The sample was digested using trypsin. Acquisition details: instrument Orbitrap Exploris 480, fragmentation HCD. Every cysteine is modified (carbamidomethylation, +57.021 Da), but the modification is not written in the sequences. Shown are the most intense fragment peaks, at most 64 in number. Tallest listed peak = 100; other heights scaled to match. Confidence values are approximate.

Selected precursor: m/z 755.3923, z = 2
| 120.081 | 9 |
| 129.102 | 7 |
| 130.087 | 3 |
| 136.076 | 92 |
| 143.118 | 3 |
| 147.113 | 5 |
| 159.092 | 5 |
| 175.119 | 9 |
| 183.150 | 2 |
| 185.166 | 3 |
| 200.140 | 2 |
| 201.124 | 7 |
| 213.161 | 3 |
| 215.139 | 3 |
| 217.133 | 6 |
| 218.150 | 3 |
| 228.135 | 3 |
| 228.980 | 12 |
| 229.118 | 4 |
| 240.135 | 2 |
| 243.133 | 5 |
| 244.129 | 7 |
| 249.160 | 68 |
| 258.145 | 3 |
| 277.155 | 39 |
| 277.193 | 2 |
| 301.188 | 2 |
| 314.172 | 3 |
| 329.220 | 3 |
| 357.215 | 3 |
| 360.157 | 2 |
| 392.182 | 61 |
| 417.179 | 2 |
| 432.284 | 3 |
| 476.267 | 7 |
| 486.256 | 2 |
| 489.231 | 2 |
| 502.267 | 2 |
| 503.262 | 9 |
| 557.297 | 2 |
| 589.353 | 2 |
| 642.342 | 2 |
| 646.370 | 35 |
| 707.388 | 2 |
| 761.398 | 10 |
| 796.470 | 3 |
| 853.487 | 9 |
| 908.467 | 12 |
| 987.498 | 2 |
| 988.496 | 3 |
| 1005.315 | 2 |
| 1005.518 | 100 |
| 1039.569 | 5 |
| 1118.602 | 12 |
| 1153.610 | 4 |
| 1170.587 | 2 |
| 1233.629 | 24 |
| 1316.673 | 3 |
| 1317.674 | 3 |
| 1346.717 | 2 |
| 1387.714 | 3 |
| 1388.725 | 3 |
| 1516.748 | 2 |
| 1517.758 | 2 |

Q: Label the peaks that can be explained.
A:
175.119  y1+ +R
476.267  y4+ +GLM
589.353  y5+ +I
646.370  y6+ +G
761.398  y7+ +D
908.467  y8+ +F
1005.518  y9+ +P
503.262  y9++
1118.602  y10+ +L
1233.629  y11+ +D
1346.717  y12+ +L
277.155  b2+ +YL
392.182  b3+ +D
988.496  y9-NH3+
249.160  a2+
201.124  LD-CO internal
228.135  GIG internal
229.118  LD internal
360.157  PFD internal
417.179  PFDG internal
120.081  Imm-F
136.076  Imm-Y

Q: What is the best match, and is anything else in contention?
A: YLDLPFDGIGLMR
Estimated probability: 99%
Likely also present: IYISGVLEAYNWGGGHLTLAK, 3+, precursor 754.74. Ions: y1+ 147.113, y2+ 218.150, y4+ 432.284, y8+ 796.470, y9+ 853.487, y10+ 1039.569, y11+ 1153.610, y12+ 1316.673, y13+ 1387.714, y14+ 1516.748